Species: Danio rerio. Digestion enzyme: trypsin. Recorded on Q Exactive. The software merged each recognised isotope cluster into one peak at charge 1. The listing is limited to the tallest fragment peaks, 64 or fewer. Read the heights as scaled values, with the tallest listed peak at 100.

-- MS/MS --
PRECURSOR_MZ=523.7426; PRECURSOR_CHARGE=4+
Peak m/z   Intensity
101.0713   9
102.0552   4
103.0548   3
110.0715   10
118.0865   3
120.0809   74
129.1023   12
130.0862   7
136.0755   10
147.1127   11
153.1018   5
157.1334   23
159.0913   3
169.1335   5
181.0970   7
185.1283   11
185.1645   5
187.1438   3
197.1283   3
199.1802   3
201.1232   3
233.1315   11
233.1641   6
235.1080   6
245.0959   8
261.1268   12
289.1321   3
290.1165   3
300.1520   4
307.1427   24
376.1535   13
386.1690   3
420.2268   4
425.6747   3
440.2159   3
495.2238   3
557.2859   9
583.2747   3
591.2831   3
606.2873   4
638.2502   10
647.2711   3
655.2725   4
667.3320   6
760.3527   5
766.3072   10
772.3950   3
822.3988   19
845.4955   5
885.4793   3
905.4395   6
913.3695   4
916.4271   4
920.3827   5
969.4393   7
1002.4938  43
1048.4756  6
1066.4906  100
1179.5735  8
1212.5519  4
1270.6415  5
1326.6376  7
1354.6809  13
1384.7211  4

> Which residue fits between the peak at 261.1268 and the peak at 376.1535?
The peaks are 115.0267 apart, matching aspartate (D) with residue mass 115.0269.

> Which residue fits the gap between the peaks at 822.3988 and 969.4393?
Observed 147.0405, residue mass 147.0354, matched to methionine (M) with oxidation.

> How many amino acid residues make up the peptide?
16 residues.

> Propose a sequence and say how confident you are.
- M[Oxidation]LDFDQFLPM[Oxidation]HQHIC[Carbamidomethyl]K [near certain]

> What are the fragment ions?
147.1127 (y1), 307.1427 (y2), 420.2268 (y3), 557.2859 (y4), 822.3988 (y6), 969.4393 (y7), 1066.4906 (y8), 1179.5735 (y9), 1326.6376 (y10), 261.1268 (b2), 376.1535 (b3), 638.2502 (b5), 766.3072 (b6), 913.3695 (b7), 129.1023 (y1-H2O), 130.0862 (y1-NH3), 289.1321 (y2-H2O), 290.1165 (y2-NH3), 905.4395 (y7-CH4SO), 1002.4938 (y8-CH4SO), 197.1283 (b2-CH4SO), 233.1315 (a2), 245.0959 (int PM[Oxidation]), 647.2711 (int PM[Oxidation]HQH), 760.3527 (int PM[Oxidation]HQHI), 101.0713 (Q immonium), 110.0715 (H immonium), 120.0809 (F immonium)

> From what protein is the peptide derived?
Atrial myosin light chain (myl13, Q7ZUB0), residues 99 to 114.

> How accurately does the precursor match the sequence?
By calculation the m/z is 523.7417, which means an error of +1.8 ppm.

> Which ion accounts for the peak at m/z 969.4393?
m/z 969.4393 is assigned as y7, that is, the last 7 residues (MHQHICK), charge 1+.

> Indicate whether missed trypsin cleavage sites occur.
Missed sites: 0.